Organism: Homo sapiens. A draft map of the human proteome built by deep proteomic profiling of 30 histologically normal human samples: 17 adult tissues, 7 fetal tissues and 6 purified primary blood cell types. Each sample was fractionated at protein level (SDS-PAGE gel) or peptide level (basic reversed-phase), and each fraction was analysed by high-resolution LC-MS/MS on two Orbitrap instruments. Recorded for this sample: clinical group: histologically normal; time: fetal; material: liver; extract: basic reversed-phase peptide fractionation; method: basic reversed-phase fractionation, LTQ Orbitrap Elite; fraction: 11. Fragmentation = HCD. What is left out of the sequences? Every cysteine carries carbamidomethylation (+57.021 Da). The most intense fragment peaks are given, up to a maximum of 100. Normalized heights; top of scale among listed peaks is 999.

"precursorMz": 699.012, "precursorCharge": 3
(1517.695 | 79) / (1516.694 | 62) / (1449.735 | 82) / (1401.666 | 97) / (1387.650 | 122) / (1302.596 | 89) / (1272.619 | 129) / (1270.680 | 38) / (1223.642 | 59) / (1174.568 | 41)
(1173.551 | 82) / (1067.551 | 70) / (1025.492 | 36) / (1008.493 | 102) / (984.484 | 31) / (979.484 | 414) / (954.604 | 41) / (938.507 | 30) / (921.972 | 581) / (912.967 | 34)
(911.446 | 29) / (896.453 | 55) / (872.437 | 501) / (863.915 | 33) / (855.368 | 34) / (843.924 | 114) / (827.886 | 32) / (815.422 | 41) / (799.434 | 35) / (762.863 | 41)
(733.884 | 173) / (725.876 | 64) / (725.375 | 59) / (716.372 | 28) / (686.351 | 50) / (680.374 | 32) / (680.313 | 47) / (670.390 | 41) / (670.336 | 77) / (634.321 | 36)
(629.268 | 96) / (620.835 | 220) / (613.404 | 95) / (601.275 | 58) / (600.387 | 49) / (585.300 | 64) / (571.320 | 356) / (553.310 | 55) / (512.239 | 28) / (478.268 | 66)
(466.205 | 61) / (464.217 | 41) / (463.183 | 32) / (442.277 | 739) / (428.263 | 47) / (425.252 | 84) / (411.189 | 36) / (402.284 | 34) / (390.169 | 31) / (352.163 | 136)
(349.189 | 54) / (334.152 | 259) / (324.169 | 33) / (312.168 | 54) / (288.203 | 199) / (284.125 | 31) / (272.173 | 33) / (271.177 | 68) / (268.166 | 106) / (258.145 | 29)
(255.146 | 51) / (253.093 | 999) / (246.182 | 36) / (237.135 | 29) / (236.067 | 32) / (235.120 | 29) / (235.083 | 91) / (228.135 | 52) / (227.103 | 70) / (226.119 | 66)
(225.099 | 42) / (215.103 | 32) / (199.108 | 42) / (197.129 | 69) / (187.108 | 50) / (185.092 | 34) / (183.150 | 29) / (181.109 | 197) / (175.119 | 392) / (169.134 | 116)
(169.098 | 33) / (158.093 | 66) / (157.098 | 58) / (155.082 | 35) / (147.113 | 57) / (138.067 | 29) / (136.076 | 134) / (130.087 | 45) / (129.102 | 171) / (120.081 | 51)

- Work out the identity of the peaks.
  y1 (175.119), y2 (288.203), y4 (442.277), y5 (571.320), y6 (686.351), y7 (799.434), y8^2 (478.268), y11^2 (620.835), y13^2 (733.884), y14^2 (815.422), y15^2 (843.924), y16^2 (872.437), y17^2 (921.972), y18^2 (979.484), b2 (253.093), b3 (352.163), b5 (466.205), b6 (629.268), b8 (855.368), b14^2 (762.863), y1-NH3 (158.093), y2-NH3 (271.177), y4-NH3 (425.252), y5-H2O (553.310), y8-NH3 (938.507), y9-NH3 (1067.551), y11-NH3 (1223.642), y13-NH3 (1449.735), y13-NH3^2 (725.375), y17-H2O^2 (912.967), b2-H2O (235.083), b3-H2O (334.152), a2 (225.099), a3 (324.169), a6 (601.275), internal VG-CO (129.102), internal PG (155.082), internal VG (157.098), internal DV-CO (187.108), internal PE-CO (199.108), internal DV (215.103), internal PE (227.103), internal PGL (268.166), internal PEG (284.125), internal YPE (390.169), internal PEGVE (512.239), imm Y (136.076), y13-NH3^2 isotope (725.876)

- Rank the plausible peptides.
  * HDVGGYPEGVERIDEPGLR	high, 99%